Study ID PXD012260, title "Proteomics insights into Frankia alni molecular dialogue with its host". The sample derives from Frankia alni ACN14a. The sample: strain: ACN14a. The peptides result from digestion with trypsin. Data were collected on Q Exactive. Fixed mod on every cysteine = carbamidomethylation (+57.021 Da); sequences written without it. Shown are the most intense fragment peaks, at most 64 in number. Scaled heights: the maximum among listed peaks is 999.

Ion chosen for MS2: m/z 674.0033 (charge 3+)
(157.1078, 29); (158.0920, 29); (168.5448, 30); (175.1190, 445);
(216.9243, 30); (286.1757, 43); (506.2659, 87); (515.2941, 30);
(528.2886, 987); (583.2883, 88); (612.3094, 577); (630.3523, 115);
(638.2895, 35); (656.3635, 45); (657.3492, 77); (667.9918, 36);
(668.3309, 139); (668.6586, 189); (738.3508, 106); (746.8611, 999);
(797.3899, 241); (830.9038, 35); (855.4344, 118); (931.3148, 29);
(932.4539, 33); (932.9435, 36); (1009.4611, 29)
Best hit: RTAVSPGADRPDGPDPAGQR, probability 90%
Chemical formula: C82H134N30O30; Calculated mass: 2018.9882 Da; Share of listed intensity explained: 86%; Cleavages seen: 8 of 19; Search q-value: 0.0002; From protein: Pyridoxine/pyridoxamine 5'-phosphate oxidase (pdxH, Q0RUF3); Species: Frankia alni; Precursor neutral mass: 2018.988 Da
Assignments:
746.8611 b15++
528.2886 y5
612.3094 b12++
175.1190 y1
797.3899 y8
668.3309 precursor-NH3+++
855.4344 b9
738.3508 b15-NH3++
583.2883 y11++
506.2659 b10++
830.9038 b17++
932.4539 y19++
515.2941 b5
1009.4611 y10
158.0920 y1-NH3
157.1078 y1-H2O